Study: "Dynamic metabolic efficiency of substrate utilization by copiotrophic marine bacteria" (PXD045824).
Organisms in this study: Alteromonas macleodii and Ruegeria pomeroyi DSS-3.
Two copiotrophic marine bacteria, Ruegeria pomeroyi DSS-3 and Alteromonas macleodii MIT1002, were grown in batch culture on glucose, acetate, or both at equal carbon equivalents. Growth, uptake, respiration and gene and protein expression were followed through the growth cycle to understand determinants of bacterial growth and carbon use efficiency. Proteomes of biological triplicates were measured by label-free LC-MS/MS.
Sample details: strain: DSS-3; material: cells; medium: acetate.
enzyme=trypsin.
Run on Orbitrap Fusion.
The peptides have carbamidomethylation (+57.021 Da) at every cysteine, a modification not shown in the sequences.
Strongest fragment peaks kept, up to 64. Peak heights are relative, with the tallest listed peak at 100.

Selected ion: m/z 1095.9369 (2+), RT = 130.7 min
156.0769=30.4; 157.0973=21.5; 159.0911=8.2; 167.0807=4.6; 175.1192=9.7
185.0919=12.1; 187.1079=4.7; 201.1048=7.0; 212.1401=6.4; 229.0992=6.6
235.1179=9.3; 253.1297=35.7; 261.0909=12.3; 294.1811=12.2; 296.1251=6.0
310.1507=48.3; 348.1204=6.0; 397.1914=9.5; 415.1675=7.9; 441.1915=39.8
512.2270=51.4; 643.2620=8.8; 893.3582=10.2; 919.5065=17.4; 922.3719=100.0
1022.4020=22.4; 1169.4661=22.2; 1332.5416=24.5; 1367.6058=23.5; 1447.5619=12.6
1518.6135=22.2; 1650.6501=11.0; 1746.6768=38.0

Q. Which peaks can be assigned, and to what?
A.
m/z 156.08: y1 +H
m/z 253.13: y2 +P
m/z 310.15: y3 +G
m/z 441.19: y4 +M
m/z 512.23: y5 +A
m/z 643.26: y6 +M
m/z 893.36: y8 +SY
m/z 1332.54: y11 +YFE
m/z 1447.56: y12 +D
m/z 1518.61: y13 +A
m/z 1746.68: y15 +PM
m/z 922.37: y16²⁺ +P
m/z 261.09: b2 +ME
m/z 348.12: b3 +S
m/z 1022.40: b9
m/z 1169.47: b10 +F
m/z 235.12: y2-H2O
m/z 157.10: internal SP-CO
m/z 167.08: internal SP-H2O
m/z 185.09: internal SP
m/z 201.10: internal PM-CO
m/z 229.10: internal PM
m/z 397.19: internal PPMA
m/z 415.17: internal PMAD

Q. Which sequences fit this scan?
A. MESPPMADYFESYMAMGPH
Chance of being right: 0.99

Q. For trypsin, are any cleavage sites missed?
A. None.

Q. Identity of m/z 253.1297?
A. You are looking at y2 at m/z 253.1297, which corresponds to the last 2 residues (PH), charge 1+.

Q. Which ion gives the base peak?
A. The ion y16²⁺ accounts for m/z 922.3719: the last 16 residues (PPMADYFESYMAMGPH), charge 2+.